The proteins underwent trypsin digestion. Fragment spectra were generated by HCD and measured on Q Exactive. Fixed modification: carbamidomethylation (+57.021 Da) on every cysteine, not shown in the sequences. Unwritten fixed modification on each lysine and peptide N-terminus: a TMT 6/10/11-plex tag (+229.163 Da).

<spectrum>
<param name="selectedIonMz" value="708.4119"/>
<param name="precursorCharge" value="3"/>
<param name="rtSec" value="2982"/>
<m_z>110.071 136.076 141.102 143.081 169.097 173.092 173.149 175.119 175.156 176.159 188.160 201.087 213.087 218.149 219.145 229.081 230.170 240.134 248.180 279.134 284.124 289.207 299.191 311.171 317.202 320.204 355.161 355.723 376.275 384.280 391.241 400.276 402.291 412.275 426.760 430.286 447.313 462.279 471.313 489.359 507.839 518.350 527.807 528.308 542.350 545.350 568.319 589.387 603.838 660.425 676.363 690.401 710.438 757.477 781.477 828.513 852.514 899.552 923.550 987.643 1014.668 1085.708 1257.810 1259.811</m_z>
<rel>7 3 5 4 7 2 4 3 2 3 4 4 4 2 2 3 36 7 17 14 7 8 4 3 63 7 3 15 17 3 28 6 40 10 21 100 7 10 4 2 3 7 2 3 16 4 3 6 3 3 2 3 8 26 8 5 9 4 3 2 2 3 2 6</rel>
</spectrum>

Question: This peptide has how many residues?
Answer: It has 20 residues.

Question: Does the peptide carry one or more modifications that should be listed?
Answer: No, there is none to report.

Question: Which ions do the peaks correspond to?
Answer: tag ion = 230.17, internal AAP = 240.13, internal AAPA = 311.17, y1 = 376.28, b2 = 400.28, y2-NH3 = 430.29, y2 = 447.31, b3 = 471.31, y3 = 518.35, y10-NH3++ = 527.81, y10-NH3++ isotope = 528.31, b4 = 542.35, y4 = 589.39, y5 = 660.43, b6 = 710.44, y6 = 757.48, b7 = 781.48, y7 = 828.51, b8 = 852.51, y8 = 899.55, b9 = 923.55

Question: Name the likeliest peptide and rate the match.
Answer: AVAAPAAAAETAAAPAAAAK
Reliability: 99%

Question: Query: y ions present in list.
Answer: y1, y2, y3, y4, y5, y6, y7 and y8.

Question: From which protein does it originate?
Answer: 60S acidic ribosomal protein P0 (RPLP0, I3KTM3), residues 276 to 295; the same sequence is also encoded elsewhere (other genes: 1).

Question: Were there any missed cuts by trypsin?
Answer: Zero.

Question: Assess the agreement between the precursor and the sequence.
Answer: Calc. m/z 708.4123, error -0.6 ppm.